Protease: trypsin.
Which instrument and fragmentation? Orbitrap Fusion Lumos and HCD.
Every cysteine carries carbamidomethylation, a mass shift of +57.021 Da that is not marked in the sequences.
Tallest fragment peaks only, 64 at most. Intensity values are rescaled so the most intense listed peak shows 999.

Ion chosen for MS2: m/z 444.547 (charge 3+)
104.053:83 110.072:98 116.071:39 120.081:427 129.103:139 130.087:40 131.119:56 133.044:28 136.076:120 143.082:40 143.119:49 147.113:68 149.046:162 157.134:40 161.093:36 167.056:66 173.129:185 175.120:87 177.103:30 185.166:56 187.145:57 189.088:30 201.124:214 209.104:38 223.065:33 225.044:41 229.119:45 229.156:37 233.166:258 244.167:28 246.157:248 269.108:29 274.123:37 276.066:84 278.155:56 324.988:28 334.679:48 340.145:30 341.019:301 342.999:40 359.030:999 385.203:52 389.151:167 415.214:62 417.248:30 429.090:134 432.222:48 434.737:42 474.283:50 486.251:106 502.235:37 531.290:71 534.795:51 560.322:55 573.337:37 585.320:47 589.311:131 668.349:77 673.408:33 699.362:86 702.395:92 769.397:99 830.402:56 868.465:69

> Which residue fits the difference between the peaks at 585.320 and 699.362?
The residue matching the gap of 114.042 is asparagine (N), residue mass 114.043.

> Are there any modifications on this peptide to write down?
The answer is no.

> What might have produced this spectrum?
LCDLMNVAHMK, 0.99

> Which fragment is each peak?
immonium M (104.053) | immonium H (110.072) | y1-H2O+ (129.103) | y1-NH3+ (130.087) | immonium C(cam) (133.044) | y1+ (147.113) | b2+ (274.123) | y2+ (278.155) | b3+ (389.151) | y3+ (415.214) | y4+ (486.251) | b4+ (502.235) | y5+ (585.320) | y6+ (699.362) | y7+ (830.402)
Another precursor seems to contribute: FISIVTHVADAR/3 at m/z 443.58, with y1+ (175.120) | y2+ (246.157) | y4+ (432.222) | y5+ (531.290) | y6+ (668.349) | y7+ (769.397) | y8+ (868.465)